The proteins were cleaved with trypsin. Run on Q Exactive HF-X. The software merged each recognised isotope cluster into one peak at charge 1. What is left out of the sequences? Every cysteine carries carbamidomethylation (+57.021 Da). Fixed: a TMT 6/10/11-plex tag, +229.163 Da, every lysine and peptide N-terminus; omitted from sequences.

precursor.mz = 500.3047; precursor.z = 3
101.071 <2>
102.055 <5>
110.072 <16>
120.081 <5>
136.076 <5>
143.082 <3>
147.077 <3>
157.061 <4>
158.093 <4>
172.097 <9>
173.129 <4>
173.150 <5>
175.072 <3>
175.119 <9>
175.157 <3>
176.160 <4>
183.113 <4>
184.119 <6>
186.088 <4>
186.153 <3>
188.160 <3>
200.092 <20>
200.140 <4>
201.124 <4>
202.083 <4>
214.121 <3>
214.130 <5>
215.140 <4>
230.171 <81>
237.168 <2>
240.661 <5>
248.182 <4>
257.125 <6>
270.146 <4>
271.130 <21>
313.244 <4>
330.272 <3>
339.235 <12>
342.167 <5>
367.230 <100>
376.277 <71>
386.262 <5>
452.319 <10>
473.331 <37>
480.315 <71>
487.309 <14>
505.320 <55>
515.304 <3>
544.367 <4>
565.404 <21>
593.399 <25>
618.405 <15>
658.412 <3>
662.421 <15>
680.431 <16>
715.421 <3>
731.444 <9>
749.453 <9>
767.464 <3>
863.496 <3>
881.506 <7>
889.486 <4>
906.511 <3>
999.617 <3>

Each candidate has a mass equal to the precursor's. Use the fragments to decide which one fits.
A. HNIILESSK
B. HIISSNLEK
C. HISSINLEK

The answer is B. How many b and y ions match? 3 for A, 12 for B and 9 for C.

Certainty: very high, 99%
Peak labels: 102.06 -> imm. E; 110.07 -> imm. H; 147.08 -> int SS-CO; 157.06 -> int SS-H2O; 173.13 -> int IS-CO; 175.07 -> int SS; 183.11 -> int IS-H2O; 184.12 -> b1(2+); 201.12 -> int IS; 202.08 -> int SN; 230.17 -> tag ion; 240.66 -> b2(2+); 339.24 -> a1; 367.23 -> b1; 376.28 -> y1; 452.32 -> a2; 480.32 -> b2; 487.31 -> y2-H2O; 505.32 -> y2; 565.40 -> a3; 593.40 -> b3; 618.41 -> y3; 662.42 -> b4-H2O; 680.43 -> b4; 715.42 -> y4-NH3; 749.45 -> b5-H2O; 767.46 -> b5; 863.50 -> b6-H2O; 881.51 -> b6; 889.49 -> y6-NH3; 906.51 -> y6